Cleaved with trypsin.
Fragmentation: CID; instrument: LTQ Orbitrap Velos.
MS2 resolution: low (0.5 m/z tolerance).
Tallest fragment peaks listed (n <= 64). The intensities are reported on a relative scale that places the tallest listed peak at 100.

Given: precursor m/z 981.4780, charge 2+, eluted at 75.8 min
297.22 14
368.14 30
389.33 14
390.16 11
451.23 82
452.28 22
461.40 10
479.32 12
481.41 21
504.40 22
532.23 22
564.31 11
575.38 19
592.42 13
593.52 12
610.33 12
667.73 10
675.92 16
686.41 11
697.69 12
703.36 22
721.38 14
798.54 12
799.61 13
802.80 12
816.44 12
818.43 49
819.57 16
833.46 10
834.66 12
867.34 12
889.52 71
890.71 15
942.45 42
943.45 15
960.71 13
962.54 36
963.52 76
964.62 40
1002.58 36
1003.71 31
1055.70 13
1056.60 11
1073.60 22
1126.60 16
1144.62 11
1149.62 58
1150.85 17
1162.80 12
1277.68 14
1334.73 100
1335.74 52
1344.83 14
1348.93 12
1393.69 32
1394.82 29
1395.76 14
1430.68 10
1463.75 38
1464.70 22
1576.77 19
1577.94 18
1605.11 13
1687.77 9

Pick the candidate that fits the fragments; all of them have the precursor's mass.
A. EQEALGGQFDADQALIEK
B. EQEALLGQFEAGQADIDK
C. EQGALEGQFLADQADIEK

EQGALEGQFLADQADIEK, choice C. In terms of matched b and y ions, the counts are 9 for A, 0 for B and 16 for C.

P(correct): 0.99
Peak assignments: b3-18 = 297.22; b4-18 = 368.14; y3 = 389.33; b5-18 = 481.41; y4 = 504.40; y5 = 575.38; b6-18 = 610.33; y6-17 = 686.41; y6 = 703.36; y7 = 818.43; y7 13C = 819.57; y8 = 889.52; y8 13C = 890.71; b9-18 = 942.45; y9 = 1002.58; b10 = 1073.60; b11-18 = 1126.60; b11 = 1144.62; y10 = 1149.62; y11 = 1277.68; y12 = 1334.73; y12 13C = 1335.74; y13 = 1463.75; y13 13C = 1464.70; y14 = 1576.77; y14 13C = 1577.94